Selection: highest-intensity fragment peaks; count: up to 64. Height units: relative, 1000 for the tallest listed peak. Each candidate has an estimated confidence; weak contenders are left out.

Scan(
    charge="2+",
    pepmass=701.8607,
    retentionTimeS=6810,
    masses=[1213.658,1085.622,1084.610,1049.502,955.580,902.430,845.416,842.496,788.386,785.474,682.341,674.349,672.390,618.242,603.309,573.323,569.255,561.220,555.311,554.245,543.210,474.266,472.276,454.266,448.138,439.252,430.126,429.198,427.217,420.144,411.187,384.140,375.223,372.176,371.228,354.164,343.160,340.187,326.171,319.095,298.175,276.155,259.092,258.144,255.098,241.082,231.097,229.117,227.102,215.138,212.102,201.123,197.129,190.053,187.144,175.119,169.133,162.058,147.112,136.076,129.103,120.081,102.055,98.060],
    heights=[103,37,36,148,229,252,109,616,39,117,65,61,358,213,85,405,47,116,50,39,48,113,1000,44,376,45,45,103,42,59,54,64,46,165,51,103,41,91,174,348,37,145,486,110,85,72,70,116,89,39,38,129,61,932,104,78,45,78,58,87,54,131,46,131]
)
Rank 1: (ac)-M(ox)EELGIVTPVEK - secure
Molecular formula: C61H103N13O22S
Calculated mass: 1401.7061 Da
Share of listed intensity explained: 79%
Bonds covered: 11 of 11
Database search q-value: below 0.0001
Source protein: 26S proteasome regulatory subunit 6B homolog (RPT3, P33298)
Position in protein: 1-12
Residues the ladder does not order: none
Peak labels:
102.055 → E immonium
129.103 → y1-H2O
147.112 → y1
162.058 → a1
169.133 → int PV-CO
190.053 → b1
197.129 → int PV
201.123 → int VT
229.117 → int VE
231.097 → int EE-CO
241.082 → int EE-H2O
255.098 → b2-CH4SO
258.144 → y2-H2O
259.092 → int EE
276.155 → y2
298.175 → int VTP
319.095 → b2
326.171 → int PVE
354.164 → int EEL-H2O
371.228 → int GIVT
372.176 → int EEL
375.223 → y3
384.140 → b3-CH4SO
420.144 → a3
427.217 → int TPVE
429.198 → int EELG
430.126 → b3-H2O
448.138 → b3
454.266 → y4-H2O
472.276 → y4
543.210 → b4-H2O
554.245 → b5-CH4SO
555.311 → y5-H2O
561.220 → b4
573.323 → y5
618.242 → b5
672.390 → y6
785.474 → y7
842.496 → y8
955.580 → y9
1213.658 → y11

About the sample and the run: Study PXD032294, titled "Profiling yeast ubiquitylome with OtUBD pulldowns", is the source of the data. Material from Saccharomyces cerevisiae was analysed. enzyme=trypsin. MS instrument: Q Exactive.